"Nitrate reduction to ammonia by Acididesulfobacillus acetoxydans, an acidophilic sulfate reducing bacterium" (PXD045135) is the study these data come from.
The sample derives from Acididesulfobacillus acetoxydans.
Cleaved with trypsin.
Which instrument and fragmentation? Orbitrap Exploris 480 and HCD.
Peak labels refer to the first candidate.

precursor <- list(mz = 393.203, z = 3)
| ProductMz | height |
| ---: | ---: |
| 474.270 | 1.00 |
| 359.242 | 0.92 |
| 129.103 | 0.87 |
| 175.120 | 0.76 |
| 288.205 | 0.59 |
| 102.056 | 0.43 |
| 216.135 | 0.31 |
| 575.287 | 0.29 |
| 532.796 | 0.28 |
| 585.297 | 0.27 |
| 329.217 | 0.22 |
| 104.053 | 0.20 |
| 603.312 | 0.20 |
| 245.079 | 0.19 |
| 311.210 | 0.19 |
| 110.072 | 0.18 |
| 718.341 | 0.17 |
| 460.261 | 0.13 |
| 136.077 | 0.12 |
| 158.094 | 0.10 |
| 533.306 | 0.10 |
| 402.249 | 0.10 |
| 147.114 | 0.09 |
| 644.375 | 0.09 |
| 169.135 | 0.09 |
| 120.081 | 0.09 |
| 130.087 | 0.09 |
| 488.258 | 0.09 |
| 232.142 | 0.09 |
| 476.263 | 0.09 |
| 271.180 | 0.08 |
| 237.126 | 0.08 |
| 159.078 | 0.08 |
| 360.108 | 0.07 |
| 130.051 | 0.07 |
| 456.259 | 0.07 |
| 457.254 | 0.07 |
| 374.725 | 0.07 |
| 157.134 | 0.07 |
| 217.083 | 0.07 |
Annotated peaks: y1+ at 175.120; y2+ at 288.205; y3+ at 359.242; y4+ at 474.270; y5+ at 603.312; y6+ at 718.341; b2+ at 216.135; b3+ at 329.217; b4+ at 460.261; b5+ at 575.287; y1-NH3+ at 158.094; y2-NH3+ at 271.180; y4-H2O+ at 456.259; y5-H2O+ at 585.297; b3-H2O+ at 311.210; int(DE-CO) at 217.083; int(DE) at 245.079; int(DED) at 360.108; int(KLMD) at 488.258; immonium E at 102.056; immonium M at 104.053
Best match: SKLMDEDALR [99%]
Modified residues: none; Formula: C48H84N14O18S; Matched intensity: 70%; Protein match: Bifunctional protein PyrR (pyrR, A0A8S0X6W9); Residues: 7-16; Organism: Acididesulfobacillus acetoxydans; Measured neutral mass: 1176.587 Da; Order taken from the database: S1-K2